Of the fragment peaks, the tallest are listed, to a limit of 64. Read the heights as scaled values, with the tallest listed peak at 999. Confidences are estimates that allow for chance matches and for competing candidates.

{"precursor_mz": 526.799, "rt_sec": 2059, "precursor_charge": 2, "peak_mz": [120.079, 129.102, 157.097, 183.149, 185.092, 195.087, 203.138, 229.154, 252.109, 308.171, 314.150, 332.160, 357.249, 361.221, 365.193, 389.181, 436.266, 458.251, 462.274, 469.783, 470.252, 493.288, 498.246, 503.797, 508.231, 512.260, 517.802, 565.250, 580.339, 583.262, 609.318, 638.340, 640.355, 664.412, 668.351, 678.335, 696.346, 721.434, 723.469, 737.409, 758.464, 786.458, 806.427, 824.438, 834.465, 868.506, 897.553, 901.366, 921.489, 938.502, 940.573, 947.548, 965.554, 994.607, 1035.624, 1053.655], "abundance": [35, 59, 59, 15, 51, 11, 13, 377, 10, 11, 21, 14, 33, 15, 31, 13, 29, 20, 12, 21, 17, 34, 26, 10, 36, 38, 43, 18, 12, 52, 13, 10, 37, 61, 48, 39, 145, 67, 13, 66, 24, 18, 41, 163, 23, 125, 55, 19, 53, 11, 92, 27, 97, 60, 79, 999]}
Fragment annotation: 229.154 y2, 357.249 y3, 664.412 y6, 721.434 y7, 361.221 y7++, 868.506 y8, 965.554 y9, 185.092 b2, 332.160 b3, 389.181 b4, 583.262 b6, 696.346 b7, 824.438 b8, 921.489 b9, 314.150 b3-H2O, 508.231 b5-H2O, 565.250 b6-H2O, 678.335 b7-H2O, 806.427 b8-H2O, 157.097 a2, 668.351 a7, 195.087 internal GH, 252.109 internal GHG, 308.171 internal HGL, 365.193 internal GHGL, 436.266 internal HGLK, 609.318 internal PFGHGL, 120.079 imm(F)
Best match: SPFGHGLKPL - 99%
PTMs: none; Monoisotopic mass: 1051.5815 Da; Intensity explained: 47%; Bond coverage: 8 of 9; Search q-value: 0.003; Protein match: Septin-2 (SEPTIN2, Q15019); Location: 154-163; Residues whose order the peaks leave open: H5-G6

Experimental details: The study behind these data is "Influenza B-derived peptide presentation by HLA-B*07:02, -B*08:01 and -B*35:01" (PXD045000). The sample was obtained from Homo sapiens. Sample conditions: strain: C1R.B*07:02; material: B-lymphoblastoid cells; genotype: transfected with HLA-B*07:02; treatment: uninfected; extract: HLA class I peptides immunopurified with W6/32 antibody; fraction: pool 9. The spectra come from peptides that were not subjected to protease digestion. The instrument was Q Exactive.